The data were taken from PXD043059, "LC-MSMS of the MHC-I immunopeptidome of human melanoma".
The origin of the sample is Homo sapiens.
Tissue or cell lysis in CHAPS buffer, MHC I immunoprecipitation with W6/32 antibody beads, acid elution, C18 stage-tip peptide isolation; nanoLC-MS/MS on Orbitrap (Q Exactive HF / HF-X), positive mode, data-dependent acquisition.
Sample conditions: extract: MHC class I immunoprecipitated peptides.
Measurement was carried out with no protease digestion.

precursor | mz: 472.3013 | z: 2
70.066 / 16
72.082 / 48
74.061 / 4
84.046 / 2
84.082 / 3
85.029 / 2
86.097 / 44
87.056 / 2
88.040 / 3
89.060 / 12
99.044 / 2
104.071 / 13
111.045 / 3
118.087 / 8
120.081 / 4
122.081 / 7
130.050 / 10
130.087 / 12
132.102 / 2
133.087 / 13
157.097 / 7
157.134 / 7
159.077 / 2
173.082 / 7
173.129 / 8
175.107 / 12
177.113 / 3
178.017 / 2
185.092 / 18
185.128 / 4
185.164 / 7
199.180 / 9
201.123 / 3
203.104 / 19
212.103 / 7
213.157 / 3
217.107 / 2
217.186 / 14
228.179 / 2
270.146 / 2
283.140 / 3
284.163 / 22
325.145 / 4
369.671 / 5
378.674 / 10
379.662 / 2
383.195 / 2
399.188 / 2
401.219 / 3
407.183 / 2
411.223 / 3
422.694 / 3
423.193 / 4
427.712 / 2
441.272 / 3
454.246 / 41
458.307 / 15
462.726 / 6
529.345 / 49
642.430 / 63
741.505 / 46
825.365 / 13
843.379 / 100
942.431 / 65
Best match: TTVLAAVLR 95%
Mods: none
Explained intensity: 44%
Bond coverage: 4 of 8
Organism: Homo sapiens
Fragment ions:
458.307 → y4
529.345 → y5
642.430 → y6
741.505 → y7
203.104 → b2
185.092 → b2-H2O
284.163 → b3-H2O
74.061 → a1
175.107 → a2
157.134 → internal-LA-CO
173.129 → internal-TV-CO
185.128 → internal-LA
201.123 → internal-TV
72.082 → immonium V
86.097 → immonium L/I